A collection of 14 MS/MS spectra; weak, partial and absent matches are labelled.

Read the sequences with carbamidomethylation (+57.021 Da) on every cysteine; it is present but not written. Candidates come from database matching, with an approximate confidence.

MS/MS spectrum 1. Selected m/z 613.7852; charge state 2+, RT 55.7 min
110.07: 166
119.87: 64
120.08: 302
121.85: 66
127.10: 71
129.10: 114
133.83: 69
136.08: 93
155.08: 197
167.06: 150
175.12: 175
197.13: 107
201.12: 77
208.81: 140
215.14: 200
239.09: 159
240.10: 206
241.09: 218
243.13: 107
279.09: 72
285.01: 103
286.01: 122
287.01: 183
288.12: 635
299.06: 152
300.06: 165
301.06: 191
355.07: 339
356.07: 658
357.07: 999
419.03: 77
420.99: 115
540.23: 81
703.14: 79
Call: no confident match

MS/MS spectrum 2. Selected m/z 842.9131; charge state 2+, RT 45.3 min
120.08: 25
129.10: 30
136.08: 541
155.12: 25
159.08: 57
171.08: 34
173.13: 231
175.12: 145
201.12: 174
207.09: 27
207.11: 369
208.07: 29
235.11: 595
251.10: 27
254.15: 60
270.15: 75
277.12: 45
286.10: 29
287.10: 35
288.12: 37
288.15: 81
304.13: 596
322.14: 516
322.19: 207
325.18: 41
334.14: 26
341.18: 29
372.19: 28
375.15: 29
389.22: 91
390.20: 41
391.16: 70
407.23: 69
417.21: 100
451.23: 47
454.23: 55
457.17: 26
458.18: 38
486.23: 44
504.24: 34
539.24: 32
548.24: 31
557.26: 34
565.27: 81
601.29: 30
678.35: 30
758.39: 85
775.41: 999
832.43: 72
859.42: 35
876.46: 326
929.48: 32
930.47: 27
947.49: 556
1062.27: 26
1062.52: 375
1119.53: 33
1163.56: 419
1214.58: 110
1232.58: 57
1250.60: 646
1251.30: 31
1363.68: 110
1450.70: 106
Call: YASLSTDATPLNEFR, secure, 99%
Intensity explained: 88%
Fragment matches: 775.41 (y6); 1250.60 (y11); 304.13 (b3-H2O); 235.11 (b2); 947.49 (y8); 136.08 (Imm-Y); 322.14 (b3); 1163.56 (y10); 1062.52 (y9); 207.11 (a2); 876.46 (y7); 173.13 (SL-CO internal); 322.19 (y2); 201.12 (SL internal); 175.12 (y1); 1363.68 (y12); 1450.70 (y13); 417.21 (b4-H2O); 758.39 (y6-NH3); 565.27 (y4); 288.15 (SLS internal); 270.15 (ATP internal); 1232.58 (y11-H2O); 159.08 (AS internal); 454.23 (PLNE internal); 451.23 (y3); 277.12 (EF internal); 325.18 (PLN internal); 288.12 (TDA internal); 859.42 (y7-NH3); 929.48 (y8-H2O); 548.24 (y4-NH3); 601.29 (PLNEF internal); 678.35 (y5); 375.15 (STDA internal); 930.47 (y8-NH3); 120.08 (Imm-F)

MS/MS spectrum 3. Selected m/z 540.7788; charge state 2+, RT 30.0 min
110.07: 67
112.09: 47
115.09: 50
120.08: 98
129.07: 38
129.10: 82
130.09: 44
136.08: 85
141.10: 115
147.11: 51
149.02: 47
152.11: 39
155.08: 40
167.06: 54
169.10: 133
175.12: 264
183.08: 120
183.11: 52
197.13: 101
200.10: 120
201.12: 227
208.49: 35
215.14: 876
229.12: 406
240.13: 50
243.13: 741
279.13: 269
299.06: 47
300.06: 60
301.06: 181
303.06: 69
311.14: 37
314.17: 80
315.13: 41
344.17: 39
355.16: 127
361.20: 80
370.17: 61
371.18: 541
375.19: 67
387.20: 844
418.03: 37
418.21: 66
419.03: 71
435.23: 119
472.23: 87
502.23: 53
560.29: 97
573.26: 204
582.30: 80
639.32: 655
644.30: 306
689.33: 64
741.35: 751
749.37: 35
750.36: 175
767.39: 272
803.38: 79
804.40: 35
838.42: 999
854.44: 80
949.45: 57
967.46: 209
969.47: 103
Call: unknown

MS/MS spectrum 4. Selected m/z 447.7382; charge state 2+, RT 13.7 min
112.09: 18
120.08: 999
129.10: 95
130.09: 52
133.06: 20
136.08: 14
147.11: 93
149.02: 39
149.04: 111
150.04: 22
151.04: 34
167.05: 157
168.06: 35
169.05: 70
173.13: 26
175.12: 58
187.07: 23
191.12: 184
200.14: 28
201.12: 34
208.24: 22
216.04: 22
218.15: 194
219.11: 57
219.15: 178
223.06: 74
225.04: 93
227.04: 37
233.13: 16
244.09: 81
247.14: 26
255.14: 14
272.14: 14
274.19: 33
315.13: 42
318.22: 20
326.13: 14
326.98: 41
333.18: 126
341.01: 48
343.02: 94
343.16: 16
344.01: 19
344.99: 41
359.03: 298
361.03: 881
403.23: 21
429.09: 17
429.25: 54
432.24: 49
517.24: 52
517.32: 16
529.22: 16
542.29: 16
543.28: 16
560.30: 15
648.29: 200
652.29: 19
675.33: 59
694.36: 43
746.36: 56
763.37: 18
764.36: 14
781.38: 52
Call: unidentified

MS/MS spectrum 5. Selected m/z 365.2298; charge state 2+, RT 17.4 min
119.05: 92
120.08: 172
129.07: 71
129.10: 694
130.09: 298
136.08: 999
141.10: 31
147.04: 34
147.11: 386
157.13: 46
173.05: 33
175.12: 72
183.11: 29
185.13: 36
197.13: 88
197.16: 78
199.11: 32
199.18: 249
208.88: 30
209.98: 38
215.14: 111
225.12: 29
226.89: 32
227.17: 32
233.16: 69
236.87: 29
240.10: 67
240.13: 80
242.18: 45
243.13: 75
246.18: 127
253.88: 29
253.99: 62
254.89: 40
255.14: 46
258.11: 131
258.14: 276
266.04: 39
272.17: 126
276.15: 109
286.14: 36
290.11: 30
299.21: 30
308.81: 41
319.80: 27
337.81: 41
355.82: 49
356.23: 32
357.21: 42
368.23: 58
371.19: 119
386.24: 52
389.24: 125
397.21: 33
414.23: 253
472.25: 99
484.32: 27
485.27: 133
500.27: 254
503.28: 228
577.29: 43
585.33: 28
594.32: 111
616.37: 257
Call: none found

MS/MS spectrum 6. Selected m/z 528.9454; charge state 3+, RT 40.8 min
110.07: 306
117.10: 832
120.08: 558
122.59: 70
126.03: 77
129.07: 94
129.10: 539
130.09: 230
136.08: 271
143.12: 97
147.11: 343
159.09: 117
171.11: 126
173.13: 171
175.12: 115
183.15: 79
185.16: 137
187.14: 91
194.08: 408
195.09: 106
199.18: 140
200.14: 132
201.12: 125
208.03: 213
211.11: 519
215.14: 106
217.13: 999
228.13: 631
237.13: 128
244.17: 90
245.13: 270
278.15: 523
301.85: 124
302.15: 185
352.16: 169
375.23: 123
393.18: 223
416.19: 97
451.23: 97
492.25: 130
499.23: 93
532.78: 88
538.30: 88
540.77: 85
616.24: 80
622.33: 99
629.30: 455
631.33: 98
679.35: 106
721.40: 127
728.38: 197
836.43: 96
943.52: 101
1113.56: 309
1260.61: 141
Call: VQPFGNTLVHVDMK, secure, 99%
Intensity explained: 48%
Fragment matches: 228.13 (b2); 120.08 (Imm-F); 129.10 (y1-H2O); 278.15 (y2); 211.11 (b2-NH3); 629.30 (y5); 147.11 (y1); 1113.56 (y10); 110.07 (Imm-H); 130.09 (y1-NH3); 393.18 (y3); 728.38 (y6); 302.15 (PFG internal); 352.16 (HVD internal); 200.14 (a2); 492.25 (y4); 679.35 (y12++); 416.19 (PFGN internal); 451.23 (VHVD internal)

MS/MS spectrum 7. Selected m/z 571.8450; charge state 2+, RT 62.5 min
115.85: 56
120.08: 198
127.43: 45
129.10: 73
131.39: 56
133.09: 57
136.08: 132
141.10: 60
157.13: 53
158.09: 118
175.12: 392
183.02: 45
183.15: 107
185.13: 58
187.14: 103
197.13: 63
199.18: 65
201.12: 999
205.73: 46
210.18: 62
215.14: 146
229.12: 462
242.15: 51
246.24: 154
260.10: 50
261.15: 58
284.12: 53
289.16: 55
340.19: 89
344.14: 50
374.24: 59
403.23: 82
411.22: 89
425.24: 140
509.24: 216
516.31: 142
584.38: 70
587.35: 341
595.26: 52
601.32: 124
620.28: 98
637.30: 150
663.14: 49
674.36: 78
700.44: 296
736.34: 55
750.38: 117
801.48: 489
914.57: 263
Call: DILTLALLDR, secure, 98%
Intensity explained: 60%
Fragment matches: 201.12 (a2); 801.48 (y7); 229.12 (b2); 175.12 (y1); 587.35 (y5); 700.44 (y6); 914.57 (y8); 215.14 (LT internal); 516.31 (y4); 425.24 (b4-H2O); 158.09 (y1-NH3); 187.14 (LT-CO internal); 403.23 (y3); 197.13 (LT-H2O internal); 185.13 (LA internal); 157.13 (LA-CO internal)

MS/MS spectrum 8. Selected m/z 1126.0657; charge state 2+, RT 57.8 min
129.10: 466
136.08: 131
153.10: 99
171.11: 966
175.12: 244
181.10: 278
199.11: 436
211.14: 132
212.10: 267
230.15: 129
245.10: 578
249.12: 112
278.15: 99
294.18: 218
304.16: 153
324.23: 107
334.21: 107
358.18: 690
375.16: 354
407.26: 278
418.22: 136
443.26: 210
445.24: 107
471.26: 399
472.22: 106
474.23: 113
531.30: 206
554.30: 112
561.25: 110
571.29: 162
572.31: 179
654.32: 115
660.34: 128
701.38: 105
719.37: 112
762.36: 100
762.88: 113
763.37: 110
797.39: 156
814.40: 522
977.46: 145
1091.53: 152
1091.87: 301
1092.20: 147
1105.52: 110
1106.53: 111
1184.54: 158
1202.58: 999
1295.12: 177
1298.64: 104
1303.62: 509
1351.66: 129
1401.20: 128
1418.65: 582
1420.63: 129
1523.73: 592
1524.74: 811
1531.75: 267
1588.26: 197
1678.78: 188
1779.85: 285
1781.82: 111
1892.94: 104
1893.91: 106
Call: unassigned

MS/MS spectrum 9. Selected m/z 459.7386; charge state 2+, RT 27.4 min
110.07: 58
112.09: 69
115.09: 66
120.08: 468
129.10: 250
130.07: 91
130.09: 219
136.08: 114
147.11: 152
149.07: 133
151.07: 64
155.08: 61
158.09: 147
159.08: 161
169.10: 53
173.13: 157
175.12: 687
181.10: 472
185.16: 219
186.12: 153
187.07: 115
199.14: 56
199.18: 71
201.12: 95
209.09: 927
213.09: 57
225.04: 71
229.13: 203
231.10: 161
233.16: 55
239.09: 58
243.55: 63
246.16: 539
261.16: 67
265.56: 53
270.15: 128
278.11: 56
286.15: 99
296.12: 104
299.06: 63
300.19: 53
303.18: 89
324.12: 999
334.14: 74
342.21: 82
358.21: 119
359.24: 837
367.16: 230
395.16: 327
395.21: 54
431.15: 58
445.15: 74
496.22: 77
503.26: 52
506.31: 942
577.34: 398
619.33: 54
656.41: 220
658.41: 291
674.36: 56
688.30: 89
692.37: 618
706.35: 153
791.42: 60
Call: EPDAFLAR, secure, 99%
Intensity explained: 61%
Fragment matches: 324.12 (b3-H2O); 506.31 (y4); 209.09 (b2-H2O); 359.24 (y3); 175.12 (y1); 692.37 (y6); 246.16 (y2); 120.08 (Imm-F); 577.34 (y5); 395.16 (b4-H2O); 229.13 (y2-NH3); 159.08 (DA-CO internal); 158.09 (y1-NH3); 187.07 (DA internal); 342.21 (y3-NH3); 334.14 (DAF internal); 112.09 (Imm-R-NH3); 261.16 (FL internal); 213.09 (PD internal); 674.36 (y6-H2O); 233.16 (FL-CO internal); 395.21 (y7++)

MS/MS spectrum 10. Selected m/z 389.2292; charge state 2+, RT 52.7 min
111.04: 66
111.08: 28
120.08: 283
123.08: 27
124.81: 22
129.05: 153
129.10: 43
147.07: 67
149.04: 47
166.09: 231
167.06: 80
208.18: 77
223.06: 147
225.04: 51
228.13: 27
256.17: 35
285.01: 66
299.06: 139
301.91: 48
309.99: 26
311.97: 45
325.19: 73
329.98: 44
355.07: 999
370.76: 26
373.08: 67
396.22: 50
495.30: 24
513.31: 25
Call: no peptide assigned

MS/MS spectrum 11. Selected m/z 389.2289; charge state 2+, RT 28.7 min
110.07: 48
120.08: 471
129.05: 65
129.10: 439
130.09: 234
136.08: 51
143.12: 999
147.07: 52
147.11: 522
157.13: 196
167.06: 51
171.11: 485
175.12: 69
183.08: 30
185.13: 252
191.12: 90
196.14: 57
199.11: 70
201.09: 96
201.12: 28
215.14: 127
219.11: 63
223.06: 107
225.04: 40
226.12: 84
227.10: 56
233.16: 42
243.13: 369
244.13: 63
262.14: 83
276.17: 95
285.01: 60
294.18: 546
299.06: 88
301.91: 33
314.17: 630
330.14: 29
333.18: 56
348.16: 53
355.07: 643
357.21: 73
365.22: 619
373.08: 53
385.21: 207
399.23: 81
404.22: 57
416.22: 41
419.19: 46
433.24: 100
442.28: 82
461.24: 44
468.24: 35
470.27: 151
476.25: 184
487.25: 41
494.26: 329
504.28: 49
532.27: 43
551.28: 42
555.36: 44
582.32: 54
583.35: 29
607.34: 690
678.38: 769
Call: VALEAFK, secure, 98%
Intensity explained: 75%
Fragment matches: 143.12 (a2); 678.38 (y6); 607.34 (y5); 314.17 (ALE internal); 365.22 (y3); 294.18 (y2); 147.11 (y1); 171.11 (b2); 120.08 (Imm-F); 129.10 (y1-H2O); 243.13 (LE internal); 494.26 (y4); 185.13 (AL internal); 130.09 (y1-NH3); 385.21 (ALEA internal); 157.13 (AL-CO internal); 476.25 (y4-H2O); 215.14 (LE-CO internal); 201.09 (EA internal); 276.17 (y2-H2O); 191.12 (AF-CO internal); 219.11 (AF internal); 348.16 (EAF internal); 461.24 (LEAF internal); 183.08 (EA-H2O internal)

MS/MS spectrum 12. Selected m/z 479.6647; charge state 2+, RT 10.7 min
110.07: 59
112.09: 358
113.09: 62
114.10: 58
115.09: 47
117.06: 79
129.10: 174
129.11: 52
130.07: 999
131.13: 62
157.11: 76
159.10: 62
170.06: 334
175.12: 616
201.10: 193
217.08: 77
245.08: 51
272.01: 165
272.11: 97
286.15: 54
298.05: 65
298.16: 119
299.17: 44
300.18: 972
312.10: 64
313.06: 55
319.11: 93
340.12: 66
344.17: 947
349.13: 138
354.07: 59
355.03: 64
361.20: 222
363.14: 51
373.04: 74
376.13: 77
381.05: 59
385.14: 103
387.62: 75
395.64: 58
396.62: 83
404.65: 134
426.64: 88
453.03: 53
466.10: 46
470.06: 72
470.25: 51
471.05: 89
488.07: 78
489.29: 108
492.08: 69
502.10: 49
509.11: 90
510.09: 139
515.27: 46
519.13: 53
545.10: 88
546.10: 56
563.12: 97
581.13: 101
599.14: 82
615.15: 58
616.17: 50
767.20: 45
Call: not identified

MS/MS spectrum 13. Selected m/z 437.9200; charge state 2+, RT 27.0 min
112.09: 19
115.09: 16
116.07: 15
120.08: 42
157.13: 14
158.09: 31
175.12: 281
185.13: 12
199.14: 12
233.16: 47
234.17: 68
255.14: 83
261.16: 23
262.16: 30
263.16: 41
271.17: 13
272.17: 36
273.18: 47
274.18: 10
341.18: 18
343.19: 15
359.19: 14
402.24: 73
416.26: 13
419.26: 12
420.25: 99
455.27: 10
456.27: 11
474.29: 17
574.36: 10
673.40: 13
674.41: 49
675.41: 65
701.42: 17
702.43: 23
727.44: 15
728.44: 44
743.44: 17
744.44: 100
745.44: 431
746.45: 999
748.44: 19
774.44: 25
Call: not identified

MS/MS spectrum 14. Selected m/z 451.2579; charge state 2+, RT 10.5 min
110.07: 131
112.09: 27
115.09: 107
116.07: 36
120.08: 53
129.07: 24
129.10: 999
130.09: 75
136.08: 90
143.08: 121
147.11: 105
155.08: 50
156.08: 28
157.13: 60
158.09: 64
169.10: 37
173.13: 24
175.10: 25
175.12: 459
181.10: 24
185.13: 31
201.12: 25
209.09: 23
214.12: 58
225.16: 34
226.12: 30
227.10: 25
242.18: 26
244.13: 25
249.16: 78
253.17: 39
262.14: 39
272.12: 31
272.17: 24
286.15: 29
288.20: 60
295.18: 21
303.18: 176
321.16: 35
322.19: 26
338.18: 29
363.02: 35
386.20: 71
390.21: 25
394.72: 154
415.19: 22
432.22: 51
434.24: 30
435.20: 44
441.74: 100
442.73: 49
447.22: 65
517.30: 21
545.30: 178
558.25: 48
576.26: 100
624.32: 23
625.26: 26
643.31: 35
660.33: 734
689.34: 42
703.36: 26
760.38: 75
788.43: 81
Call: LKDIEQR, probable, 95%
Intensity explained: 39%
Fragment matches: 660.33 (y5); 175.12 (y1); 545.30 (y4); 303.18 (y2); 394.72 (y6++); 788.43 (y6); 386.20 (y6-NH3++); 158.09 (y1-NH3); 432.22 (y3); 643.31 (y5-NH3); 225.16 (b2-NH3); 286.15 (y2-NH3); 112.09 (Imm-R-NH3); 242.18 (b2); 415.19 (y3-NH3)

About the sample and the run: The protease here was trypsin. The measurements used Q Exactive as the mass spectrometer and HCD for fragmentation.